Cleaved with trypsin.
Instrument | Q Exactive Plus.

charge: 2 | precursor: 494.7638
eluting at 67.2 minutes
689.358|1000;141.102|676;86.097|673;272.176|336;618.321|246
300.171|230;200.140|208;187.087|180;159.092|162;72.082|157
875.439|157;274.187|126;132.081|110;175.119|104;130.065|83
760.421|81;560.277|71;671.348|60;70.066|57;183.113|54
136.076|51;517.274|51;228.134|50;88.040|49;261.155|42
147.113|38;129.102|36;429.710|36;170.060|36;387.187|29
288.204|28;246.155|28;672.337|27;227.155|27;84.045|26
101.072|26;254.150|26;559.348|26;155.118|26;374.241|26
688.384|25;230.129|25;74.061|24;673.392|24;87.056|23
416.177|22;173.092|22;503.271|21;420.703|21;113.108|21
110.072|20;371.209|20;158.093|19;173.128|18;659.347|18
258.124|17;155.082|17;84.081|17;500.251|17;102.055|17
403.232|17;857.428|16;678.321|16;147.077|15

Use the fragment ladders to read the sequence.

The precursor at m/z 494.7638 with charge 2+ has a neutral mass of 987.513 Da.

Stepping through the y ions from the C-terminus, beginning from water plus a proton (19.018):
y1 175.119: +156.101 = R
y2 274.187: +99.068 = V
y3 403.232: +129.045 = E
y4 517.274: +114.042 = N
y5 618.321: +101.047 = T
y6 689.358: +71.037 = A
y7 875.439: +186.081 = W
How far from the last y ion to MH+? 113.08 = L/I

b series, N-terminal end first, starting from the mass of a proton (1.007):
b2 300.171: +299.164 = possibly L/I + W (order not shown)
b3 371.209: +71.038 = A

The spectrum matches LWATNEVR, whose calculated mass is 987.514 Da. The ladders do not distinguish L from I.

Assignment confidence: 99%
What each peak is: y1+ (175.119) | y2+ (274.187) | y3+ (403.232) | y4+ (517.274) | y5+ (618.321) | y6+ (689.358) | y7+ (875.439) | b2+ (300.171) | b3+ (371.209) | y1-NH3+ (158.093) | y4-NH3+ (500.251) | y6-H2O+ (671.348) | y6-NH3+ (672.337) | y7-H2O+ (857.428) | y7-NH3++ (429.710) | a2+ (272.176) | internal AT-H2O (155.082) | internal AT (173.092) | internal WA-CO (230.129) | internal WA (258.124) | internal ATNE (416.177) | immonium V (72.082) | immonium T (74.061) | immonium E-H2O (84.045) | immonium L/I (86.097) | immonium N (87.056) | immonium E (102.055) | immonium W (159.092)